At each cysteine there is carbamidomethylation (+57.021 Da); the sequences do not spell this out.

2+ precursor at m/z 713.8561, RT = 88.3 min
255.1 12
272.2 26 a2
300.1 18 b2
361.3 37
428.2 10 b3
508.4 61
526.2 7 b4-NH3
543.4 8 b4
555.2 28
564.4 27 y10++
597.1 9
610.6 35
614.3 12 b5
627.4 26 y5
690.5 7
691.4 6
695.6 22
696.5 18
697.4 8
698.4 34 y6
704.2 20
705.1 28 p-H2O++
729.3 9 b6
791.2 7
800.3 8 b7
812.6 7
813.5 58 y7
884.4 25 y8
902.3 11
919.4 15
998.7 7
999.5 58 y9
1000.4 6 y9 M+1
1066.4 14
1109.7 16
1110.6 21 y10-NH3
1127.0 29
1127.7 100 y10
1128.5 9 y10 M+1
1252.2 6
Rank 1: WIQDADALFGER(+6.02), firm
Modified residues: a heavy SILAC label on R12
Monoisotopic mass: 1425.6984 Da
Mass error: -0.5 ppm
Bond coverage: 6 of 11
Taxon: Saccharomyces cerevisiae
Stretches of unproven order: W1-I2, L8-R12

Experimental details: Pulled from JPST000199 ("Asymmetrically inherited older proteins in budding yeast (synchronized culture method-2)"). Species sampled: Saccharomyces cerevisiae. Conditions of this sample: run type: fraction series; material: daughter cells; time: one synchronized cell cycle from virgin G1 cells; fraction: 2. Peptides were generated by digestion with trypsin. Mass spectrometer used: LTQ Orbitrap. Fragment masses are of low resolution, good to about 0.5 m/z.